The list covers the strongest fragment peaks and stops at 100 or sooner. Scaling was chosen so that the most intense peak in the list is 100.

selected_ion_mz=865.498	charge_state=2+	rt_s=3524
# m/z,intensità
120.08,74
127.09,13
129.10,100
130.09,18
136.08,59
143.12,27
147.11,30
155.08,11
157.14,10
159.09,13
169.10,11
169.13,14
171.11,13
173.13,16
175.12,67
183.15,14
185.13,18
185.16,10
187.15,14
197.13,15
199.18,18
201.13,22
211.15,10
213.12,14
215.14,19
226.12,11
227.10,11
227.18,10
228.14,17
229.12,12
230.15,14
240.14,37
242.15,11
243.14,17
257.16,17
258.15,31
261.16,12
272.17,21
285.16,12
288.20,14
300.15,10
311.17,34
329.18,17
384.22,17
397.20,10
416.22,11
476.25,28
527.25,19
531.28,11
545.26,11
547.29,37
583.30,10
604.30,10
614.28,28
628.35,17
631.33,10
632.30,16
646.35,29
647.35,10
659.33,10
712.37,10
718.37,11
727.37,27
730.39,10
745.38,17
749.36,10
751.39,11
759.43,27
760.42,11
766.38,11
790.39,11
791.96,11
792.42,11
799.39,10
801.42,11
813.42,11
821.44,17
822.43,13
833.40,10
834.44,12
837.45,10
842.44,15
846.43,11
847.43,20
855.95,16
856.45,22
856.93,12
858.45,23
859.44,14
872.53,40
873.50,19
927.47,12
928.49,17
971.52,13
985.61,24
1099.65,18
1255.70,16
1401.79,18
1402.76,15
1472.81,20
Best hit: (+57.02)-VTASESLLLLVASQNK (75%)
Precursor neutral mass: 1728.981 Da
Peak identities:
mz,ion
129.10,a1
872.53,y8
547.29,y5
240.14,b2-H2O
311.17,b3-H2O
258.15,b2
147.11,y1
646.35,y6
476.25,y4
614.28,b6-H2O
759.43,y7
727.37,b7-H2O
985.61,y9
858.45,b8
1472.81,y14
527.25,b5-H2O
130.09,y1-NH3
1401.79,y13
329.18,b3
745.38,b7
628.35,y6-H2O
632.30,b6
230.15,a2
261.16,y2
416.22,b4
545.26,b5
604.30,a6

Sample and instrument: Biological source: Homo sapiens. Conditions of this sample: material: kidney biopsy, formalin-fixed paraffin-embedded; clinical group: focal segmental glomerulosclerosis (children). Enzymatic digestion was performed using trypsin. Mass spectrometer: Q Exactive HF. Fragmentation method: HCD.